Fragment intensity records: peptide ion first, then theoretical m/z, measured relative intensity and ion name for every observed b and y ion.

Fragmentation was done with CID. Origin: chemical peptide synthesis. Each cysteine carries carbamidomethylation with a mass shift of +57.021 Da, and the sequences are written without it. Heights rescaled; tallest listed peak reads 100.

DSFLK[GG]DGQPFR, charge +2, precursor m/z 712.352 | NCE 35
322.187: 3 "y2"
350.135: 11 "b3"
419.240: 100 "y3"
463.219: 8 "b4"
481.246: 7 "y7^2+"
503.235: 4 "b8^2+"
537.788: 22 "y8^2+"
547.299: 8 "y4"
604.320: 47 "y5"
611.322: 28 "y9^2+"
654.838: 38 "y10^2+"
705.357: 10 "b5"
719.347: 34 "y6"
820.384: 16 "b6"
877.405: 4 "b7"
961.485: 37 "y7"
1005.464: 55 "b8"
1074.569: 8 "y8"
1102.516: 1 "b9"
1249.585: 7 "b10"

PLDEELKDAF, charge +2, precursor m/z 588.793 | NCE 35
166.086: 2 "y1"
211.144: 18 "b2"
237.123: 6 "y2"
297.168: 3 "y5^2+"
326.171: 37 "b3"
352.150: 3 "y3"
413.221: 2 "b7^2+"
455.214: 21 "b4"
470.735: 22 "b8^2+"
480.245: 36 "y4"
483.724: 2 "y8^2+"
506.253: 100 "b9^2+"
540.266: 4 "y9^2+"
593.329: 4 "y5"
697.340: 47 "b6"
722.372: 22 "y6"
825.435: 20 "b7"
851.415: 23 "y7"
940.462: 14 "b8"
966.441: 87 "y8"
1011.499: 40 "b9"
1079.526: 13 "y9"

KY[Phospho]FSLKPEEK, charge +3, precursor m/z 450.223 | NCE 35
147.113: 7 "y1"
251.629: 11 "y4^2+"
276.155: 49 "y2"
315.676: 5 "y5^2+"
372.132: 5 "b2"
405.198: 2 "y3"
415.735: 4 "y7^2+"
472.736: 3 "b7^2+"
489.269: 3 "y8^2+"
502.251: 69 "y4"
519.200: 8 "b3"
537.257: 100 "b8^2+"
601.778: 23 "b9^2+"
606.232: 6 "b4"
610.784: 32 "y9^2+"
630.346: 6 "y5"
719.316: 50 "b5"
830.462: 2 "y7"
847.411: 11 "b6"

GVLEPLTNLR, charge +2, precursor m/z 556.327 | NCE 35
270.181: 15 "b3"
288.203: 2 "y2"
357.219: 17 "y6^2+"
399.224: 41 "b4"
402.246: 4 "y3"
421.740: 5 "y7^2+"
478.282: 35 "y8^2+"
503.294: 5 "y4"
527.816: 1 "y9^2+"
609.361: 3 "b6"
616.378: 2 "y5"
710.408: 3 "b7"
713.430: 100 "y6"
824.451: 2 "b8"
842.473: 21 "y7"
937.535: 1 "b9"
955.557: 6 "y8"

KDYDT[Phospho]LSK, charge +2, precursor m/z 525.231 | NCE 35
234.145: 23 "y2"
244.129: 26 "b2"
264.625: 1 "y4^2+"
322.139: 2 "y5^2+"
347.229: 41 "y3"
352.120: 3 "b5^2+"
407.193: 15 "b3"
408.662: 4 "b6^2+"
452.178: 6 "b7^2+"
461.184: 27 "y7^2+"
643.270: 9 "y5"
703.233: 12 "b5"
806.333: 40 "y6"
816.318: 9 "b6"
903.350: 22 "b7"
921.360: 100 "y7"

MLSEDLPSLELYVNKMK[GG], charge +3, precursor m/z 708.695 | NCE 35
245.132: 11 "b2"
261.156: 16 "y1"
332.164: 3 "b3"
367.205: 1 "y5^2+"
392.196: 6 "y2"
448.737: 3 "y6^2+"
461.206: 3 "b4"
505.279: 5 "y7^2+"
520.291: 5 "y3"
569.800: 2 "y8^2+"
576.233: 5 "b5"
626.342: 7 "y9^2+"
634.334: 26 "y4"
669.858: 6 "y10^2+"
689.317: 12 "b6"
718.384: 18 "y11^2+"
733.403: 19 "y5"
774.926: 12 "y12^2+"
786.370: 3 "b7"
832.440: 25 "y13^2+"
873.402: 2 "b8"
896.466: 18 "y6"
932.465: 10 "b16^2+"
940.477: 100 "y15^2+"
986.486: 2 "b9"
997.019: 22 "y16^2+"
1009.550: 4 "y7"
1115.529: 7 "b10"
1138.593: 2 "y8"
1228.613: 5 "b11"
1391.676: 1 "b12"

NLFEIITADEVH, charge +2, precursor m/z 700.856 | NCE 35
228.134: 7 "b2"
255.145: 3 "y2"
375.203: 29 "b3"
384.188: 8 "y3"
499.215: 54 "y4"
504.245: 28 "b4"
513.759: 2 "y9^2+"
570.252: 54 "y5"
587.293: 21 "y10^2+"
617.329: 56 "b5"
643.835: 6 "y11^2+"
671.299: 100 "y6"
730.413: 42 "b6"
784.384: 82 "y7"
831.461: 35 "b7"
897.468: 45 "y8"
902.498: 19 "b8"
1017.525: 9 "b9"
1026.510: 51 "y9"
1146.568: 3 "b10"
1173.579: 53 "y10"
1245.636: 12 "b11"

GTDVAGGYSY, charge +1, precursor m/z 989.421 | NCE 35
373.172: 2 "b4"
432.177: 2 "y3"
444.209: 5 "b5"
489.198: 3 "y4"
501.230: 3 "b6"
546.219: 15 "y5"
558.252: 13 "b7"
617.257: 28 "y6"
716.325: 7 "y7"
721.315: 100 "b8"
808.347: 67 "b9"
831.352: 8 "y8"

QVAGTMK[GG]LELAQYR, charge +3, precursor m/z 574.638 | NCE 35
175.119: 4 "y1"
228.134: 5 "b2"
233.624: 1 "y3^2+"
269.143: 3 "y4^2+"
299.171: 3 "b3"
325.685: 10 "y5^2+"
338.182: 26 "y2"
356.193: 17 "b4"
390.206: 6 "y6^2+"
415.713: 3 "b7^2+"
446.748: 12 "y7^2+"
457.241: 4 "b5"
466.241: 43 "y3"
537.278: 100 "y4"
567.817: 14 "y8^2+"
588.281: 14 "b6"
593.318: 5 "b10^2+"
628.837: 4 "b11^2+"
633.337: 13 "y9^2+"
650.362: 67 "y5"
683.861: 21 "y10^2+"
692.866: 2 "b12^2+"
712.372: 24 "y11^2+"
747.890: 45 "y12^2+"
774.398: 6 "b13^2+"
779.405: 38 "y6"
797.424: 8 "y13^2+"
830.419: 4 "b7"
892.489: 16 "y7"

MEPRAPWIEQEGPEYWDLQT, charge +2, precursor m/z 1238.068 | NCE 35
514.244: 2 "b4"
585.281: 4 "b5"
662.314: 3 "y5"
825.378: 3 "y6"
825.883: 2 "b14^2+"
868.413: 6 "b7"
981.497: 12 "b8"
1000.454: 4 "b16^2+"
1051.473: 4 "y8"
1057.967: 8 "b17^2+"
1108.495: 100 "y9"
1110.540: 10 "b9"
1114.510: 7 "b18^2+"
1172.548: 1 "y19^2+"
1178.539: 45 "b19^2+"
1365.596: 3 "y11"
1367.641: 12 "b11"
1424.663: 4 "b12"
1494.638: 4 "y12"
1607.722: 2 "y13"
1650.758: 4 "b14"
1813.821: 6 "b15"
1890.854: 3 "y15"
1999.901: 2 "b16"

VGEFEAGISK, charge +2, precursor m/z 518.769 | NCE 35
157.097: 10 "b2"
234.145: 28 "y2"
286.140: 22 "b3"
302.669: 2 "y6^2+"
347.229: 6 "y3"
376.203: 3 "y7^2+"
404.250: 34 "y4"
433.208: 17 "b4"
440.724: 9 "y8^2+"
469.235: 8 "y9^2+"
475.287: 47 "y5"
562.251: 13 "b5"
604.330: 61 "y6"
633.288: 9 "b6"
690.309: 4 "b7"
751.398: 100 "y7"
803.393: 20 "b8"
880.441: 38 "y8"
890.425: 3 "b9"
937.463: 61 "y9"

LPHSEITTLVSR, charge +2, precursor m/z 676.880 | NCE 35
348.203: 1 "b3"
564.278: 1 "b5"
571.812: 100 "y10^2+"
575.351: 6 "y5"
620.338: 5 "y11^2+"
789.483: 2 "y7"
918.525: 4 "y8"
1005.557: 6 "y9"
1142.616: 2 "y10"